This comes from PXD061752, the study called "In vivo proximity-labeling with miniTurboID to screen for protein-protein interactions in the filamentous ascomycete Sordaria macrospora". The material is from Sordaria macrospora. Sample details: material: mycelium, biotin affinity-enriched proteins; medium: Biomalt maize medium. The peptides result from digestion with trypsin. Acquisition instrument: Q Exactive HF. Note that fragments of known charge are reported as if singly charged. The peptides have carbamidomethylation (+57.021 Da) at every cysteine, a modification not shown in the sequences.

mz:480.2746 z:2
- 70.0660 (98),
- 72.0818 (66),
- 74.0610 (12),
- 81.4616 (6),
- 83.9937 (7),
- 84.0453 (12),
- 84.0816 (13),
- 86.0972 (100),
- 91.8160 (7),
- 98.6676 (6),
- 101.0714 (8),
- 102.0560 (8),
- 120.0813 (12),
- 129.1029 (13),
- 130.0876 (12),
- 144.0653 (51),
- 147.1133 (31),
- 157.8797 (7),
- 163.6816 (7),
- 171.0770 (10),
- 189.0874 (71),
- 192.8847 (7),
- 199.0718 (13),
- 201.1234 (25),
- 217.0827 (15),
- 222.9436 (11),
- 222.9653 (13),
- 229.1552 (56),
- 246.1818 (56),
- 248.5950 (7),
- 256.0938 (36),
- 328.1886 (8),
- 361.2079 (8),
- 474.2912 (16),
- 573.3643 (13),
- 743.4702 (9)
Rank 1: DTGLVLDVK, almost certain, 99%
Modifications: none
Formula: C42H74N10O15
Theoretical neutral mass: 958.5335 Da
Precursor error: +1.2 ppm
Intensity explained: 64%
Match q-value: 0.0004
Protein: Phosphatidylserine decarboxylase proenzyme 2 (PSD2, A0A8S9A5E1)
Taxon: Sordaria macrospora
Neutral mass: 958.535 Da
Ions assigned:
86.10 imm(L/I)
189.09 a(2)
72.08 imm(V)
229.16 y(2)-17
246.18 y(2)
256.09 b(3)-18
147.11 y(1)
474.29 y(4)
217.08 b(2)
573.36 y(5)
129.10 y(1)-18
199.07 b(2)-18
84.08 imm(K-17)
74.06 imm(T)
130.09 y(1)-17
743.47 y(7)
328.19 VLD internal
361.21 y(3)